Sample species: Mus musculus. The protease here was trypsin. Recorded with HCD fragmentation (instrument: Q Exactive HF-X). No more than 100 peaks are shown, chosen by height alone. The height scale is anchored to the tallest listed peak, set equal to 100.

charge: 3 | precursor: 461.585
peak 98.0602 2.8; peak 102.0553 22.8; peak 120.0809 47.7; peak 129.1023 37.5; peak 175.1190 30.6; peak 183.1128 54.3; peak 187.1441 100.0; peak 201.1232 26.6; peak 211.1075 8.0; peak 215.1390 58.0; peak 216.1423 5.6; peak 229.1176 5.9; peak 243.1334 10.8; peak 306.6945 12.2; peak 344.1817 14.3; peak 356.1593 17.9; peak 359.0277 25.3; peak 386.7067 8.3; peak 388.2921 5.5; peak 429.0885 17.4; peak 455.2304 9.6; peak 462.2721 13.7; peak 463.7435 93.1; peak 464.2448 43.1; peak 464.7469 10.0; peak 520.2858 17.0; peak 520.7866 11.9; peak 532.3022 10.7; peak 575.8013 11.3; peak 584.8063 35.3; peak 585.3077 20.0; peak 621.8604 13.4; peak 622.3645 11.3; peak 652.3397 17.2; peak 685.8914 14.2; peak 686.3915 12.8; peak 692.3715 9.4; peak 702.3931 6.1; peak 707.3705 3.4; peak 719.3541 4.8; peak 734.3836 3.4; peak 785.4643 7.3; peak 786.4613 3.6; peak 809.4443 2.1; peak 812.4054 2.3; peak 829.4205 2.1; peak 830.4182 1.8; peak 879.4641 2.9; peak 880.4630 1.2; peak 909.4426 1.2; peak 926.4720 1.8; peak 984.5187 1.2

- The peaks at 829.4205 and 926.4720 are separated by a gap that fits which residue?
  Here the gap is 97.0515, a match for proline (P) with its residue mass of 97.0528.

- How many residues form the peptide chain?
  Residue count: 13.

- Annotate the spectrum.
  y1+ +R (175.12), y7++ (386.71), y8+ +G (829.42), y9+ +P (926.47), y9++ (463.74), y10++ +L (520.29), y11++ +E (584.81), b2+ +TL (215.14), b3+ +E (344.18), y8-NH3+ (812.41), y9-NH3++ (455.23), y11-H2O++ (575.80), a2+ (187.14), int LE (243.13), imm(E) (102.06), b2+ isotope (216.14), y9++ isotope (464.24), y9++ 2nd isotope (464.75), y10++ isotope (520.79), y11++ isotope (585.31), y8+ isotope (830.42)

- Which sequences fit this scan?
  TLELPGPSEAGRR
Certainty: 0.99

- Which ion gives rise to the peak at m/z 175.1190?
  The identity of the m/z 175.1190 peak is y1+: the last residue (R), charge 1+.

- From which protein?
  Zinc finger and BTB domain-containing protein 44 (Zbtb44, Q8R0A2), residues 253 to 265.

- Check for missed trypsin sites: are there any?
  1, C-terminal to R12.

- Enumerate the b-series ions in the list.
  b2 and b3.